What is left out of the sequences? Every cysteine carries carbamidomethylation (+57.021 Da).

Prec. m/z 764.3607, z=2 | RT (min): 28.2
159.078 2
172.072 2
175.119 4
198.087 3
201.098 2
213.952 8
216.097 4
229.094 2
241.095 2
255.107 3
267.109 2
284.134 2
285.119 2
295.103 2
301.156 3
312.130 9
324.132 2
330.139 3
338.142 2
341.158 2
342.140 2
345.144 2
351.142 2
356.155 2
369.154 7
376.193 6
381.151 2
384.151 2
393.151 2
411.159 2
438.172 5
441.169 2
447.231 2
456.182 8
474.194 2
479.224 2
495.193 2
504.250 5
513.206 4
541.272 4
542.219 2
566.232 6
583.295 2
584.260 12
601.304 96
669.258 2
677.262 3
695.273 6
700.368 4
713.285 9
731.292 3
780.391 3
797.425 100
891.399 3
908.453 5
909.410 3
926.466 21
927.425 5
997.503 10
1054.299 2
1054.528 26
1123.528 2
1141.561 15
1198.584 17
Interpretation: GGGGTGSGAEPVPGASNR
Estimated confidence: 99%
Molecular formula: C60H98N22O25; Calculated monoisotopic mass: 1526.7073 Da; Precursor error: -0.3 ppm; Matched intensity: 79%; Backbone bonds with an ion: 14 of 17; Observed mass: 1526.707 Da; Residues whose order the peaks leave open: S16-N17
What each peak is: 159.078 = internal-GT, 172.072 = b3+, 175.119 = y1+, 198.087 = internal-GGT-H2O, 201.098 = a4+, 216.097 = internal-GGT, 229.094 = b4+, 312.130 = b5-H2O+, 330.139 = b5+, 369.154 = b6-H2O+, 376.193 = y3+, 447.231 = y4+, 456.182 = b7-H2O+, 474.194 = b7+, 504.250 = y5+, 513.206 = b8-H2O+, 583.295 = y6-H2O+, 601.304 = y6+, 700.368 = y7+, 713.285 = b10-H2O+, 731.292 = b10+, 780.391 = y8-NH3+, 797.425 = y8+, 908.453 = y9-H2O+, 909.410 = b12-H2O+, 926.466 = y9+, 927.425 = b12+, 997.503 = y10+, 1054.528 = y11+, 1141.561 = y12+, 1198.584 = y13+

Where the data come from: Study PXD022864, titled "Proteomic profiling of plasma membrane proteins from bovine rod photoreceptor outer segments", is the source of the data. Species in the dataset: Bos taurus and Mus musculus. Sample details: material: retina serial section; section number: 6. Proteolysis: trypsin. The mass spectrometer used was Q Exactive HF, with HCD as the fragmentation method.